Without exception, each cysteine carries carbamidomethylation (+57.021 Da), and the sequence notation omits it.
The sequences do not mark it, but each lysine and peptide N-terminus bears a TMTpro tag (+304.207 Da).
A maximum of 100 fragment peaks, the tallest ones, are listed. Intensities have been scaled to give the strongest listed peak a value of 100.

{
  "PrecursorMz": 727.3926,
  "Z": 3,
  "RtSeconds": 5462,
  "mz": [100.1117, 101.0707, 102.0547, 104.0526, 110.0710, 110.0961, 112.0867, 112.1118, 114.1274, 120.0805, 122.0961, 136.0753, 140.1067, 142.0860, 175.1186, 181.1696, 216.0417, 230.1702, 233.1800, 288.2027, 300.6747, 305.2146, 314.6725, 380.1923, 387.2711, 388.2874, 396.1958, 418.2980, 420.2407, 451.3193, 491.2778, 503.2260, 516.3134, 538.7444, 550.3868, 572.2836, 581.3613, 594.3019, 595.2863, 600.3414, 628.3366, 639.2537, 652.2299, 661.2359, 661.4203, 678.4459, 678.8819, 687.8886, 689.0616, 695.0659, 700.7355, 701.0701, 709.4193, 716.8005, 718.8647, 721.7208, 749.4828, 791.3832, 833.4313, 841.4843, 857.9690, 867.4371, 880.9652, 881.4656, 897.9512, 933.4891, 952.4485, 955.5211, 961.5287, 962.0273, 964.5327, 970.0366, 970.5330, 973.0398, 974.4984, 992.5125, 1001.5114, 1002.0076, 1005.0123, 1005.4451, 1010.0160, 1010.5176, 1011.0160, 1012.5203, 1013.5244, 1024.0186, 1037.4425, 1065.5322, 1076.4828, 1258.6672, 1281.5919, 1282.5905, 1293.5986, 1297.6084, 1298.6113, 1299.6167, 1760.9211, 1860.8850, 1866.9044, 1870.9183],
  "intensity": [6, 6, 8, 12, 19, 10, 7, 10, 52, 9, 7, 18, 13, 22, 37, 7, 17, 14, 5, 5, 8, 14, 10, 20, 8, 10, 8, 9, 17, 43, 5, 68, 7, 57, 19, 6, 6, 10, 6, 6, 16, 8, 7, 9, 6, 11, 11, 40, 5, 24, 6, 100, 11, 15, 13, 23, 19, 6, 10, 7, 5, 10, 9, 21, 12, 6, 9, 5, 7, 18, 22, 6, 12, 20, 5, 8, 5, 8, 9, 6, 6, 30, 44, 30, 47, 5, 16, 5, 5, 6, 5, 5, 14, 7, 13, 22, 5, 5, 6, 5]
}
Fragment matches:
175.1186: y1
288.2027: y2
387.2711: y3
516.3134: y4
1760.9211: y12
880.9652: y12 2+
420.2407: b1
791.3832: b5
721.7208: p-NH3 3+
101.0707: Imm-Q
102.0547: Imm-E
112.0867: Imm-R-NH3
136.0753: Imm-Y
216.0417: Imm-Y(ph)
305.2146: whole tag
First choice: DGGQEY(ph)VVKEVLR
Confidence: 0.90
PTMs: phosphorylation on Y6; Elemental formula: C81[13C]14H157N20[15N]4O31P; Calculated mass: 2179.1535 Da; Explained intensity: 13%; Bonds covered: 6 of 12; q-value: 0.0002; Observed mass: 2179.156 Da; Residues whose order the peaks leave open: G2-E5, Y6-K9

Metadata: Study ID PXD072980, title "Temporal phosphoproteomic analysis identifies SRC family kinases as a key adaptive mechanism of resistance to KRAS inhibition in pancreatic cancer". Taxonomy: Homo sapiens. Conditions of this sample: strain: Panc 04.03; material: pancreatic cancer cells. Peptides were generated by digestion with trypsin. Precursors were fragmented using HCD; instrument: Orbitrap Exploris 480.